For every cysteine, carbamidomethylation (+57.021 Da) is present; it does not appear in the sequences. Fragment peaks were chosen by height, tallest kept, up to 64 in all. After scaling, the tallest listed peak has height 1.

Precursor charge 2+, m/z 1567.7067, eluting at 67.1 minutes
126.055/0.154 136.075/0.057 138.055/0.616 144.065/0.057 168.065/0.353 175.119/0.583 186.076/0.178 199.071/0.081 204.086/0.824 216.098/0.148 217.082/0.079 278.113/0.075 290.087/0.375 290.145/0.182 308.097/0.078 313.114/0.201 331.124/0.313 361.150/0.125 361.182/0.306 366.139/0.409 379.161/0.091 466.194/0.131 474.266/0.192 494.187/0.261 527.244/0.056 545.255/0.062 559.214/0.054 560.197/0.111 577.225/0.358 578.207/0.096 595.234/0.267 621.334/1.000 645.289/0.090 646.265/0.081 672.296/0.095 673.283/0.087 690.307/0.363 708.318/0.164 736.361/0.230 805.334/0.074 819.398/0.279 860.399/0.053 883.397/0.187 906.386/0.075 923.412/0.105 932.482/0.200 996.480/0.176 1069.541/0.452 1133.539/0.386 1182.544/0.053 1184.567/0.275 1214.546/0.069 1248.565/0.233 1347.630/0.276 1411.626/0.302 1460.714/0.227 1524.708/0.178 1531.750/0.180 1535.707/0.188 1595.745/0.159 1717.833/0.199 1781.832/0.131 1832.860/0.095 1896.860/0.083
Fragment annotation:
175.119: y(1)
290.145: y(2)
361.182: y(3)
474.266: y(4)
621.334: y(5)
736.361: y(6)
883.397: y(7)
996.480: y(8)
1133.539: y(9)
1248.565: y(10)
1411.626: y(11)
1524.708: y(12)
1595.745: y(13)
1781.832: y(14)
1896.860: y(15)
217.082: b(2)
331.124: b(3)
494.187: b(4)
595.234: b(5)
708.318: b(6)
923.412: b(8)
819.398: y(7)-CH4SO
932.482: y(8)-CH4SO
1069.541: y(9)-CH4SO
1184.567: y(10)-CH4SO
1347.630: y(11)-CH4SO
1460.714: y(12)-CH4SO
1531.750: y(13)-CH4SO
1717.833: y(14)-CH4SO
1832.860: y(15)-CH4SO
199.071: b(2)-H2O
313.114: b(3)-H2O
577.225: b(5)-H2O
578.207: b(5)-NH3
690.307: b(6)-H2O
805.334: b(7)-NH3
906.386: b(8)-NH3
466.194: a(4)
1535.707: precursor-CH4SO^2+
216.098: internal TN
278.113: internal NY
361.150: internal TNY-H2O
379.161: internal TNY
136.075: imm. Y
Proposed peptide: DTNYTLNTDSLDWALYDHLM[+15.9949]DFLADR 99%
PTMs: oxidation on M20 | Theoretical neutral mass: 3133.3975 Da | Error: +0.4 ppm | Intensity explained: 72% | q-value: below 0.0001 | Protein: Complement component 1 Q subcomponent-binding protein, mitochondrial (C1QBP, Q07021) | Residues: 221-246

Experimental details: Experimental condition: material: SDS-PAGE gel band of immunoprecipitate; treatment: immunoprecipitation with monoclonal antibody; extract: antibody pull-down, in-gel digest. The enzyme used for digestion was trypsin. Peptide fragmentation: HCD.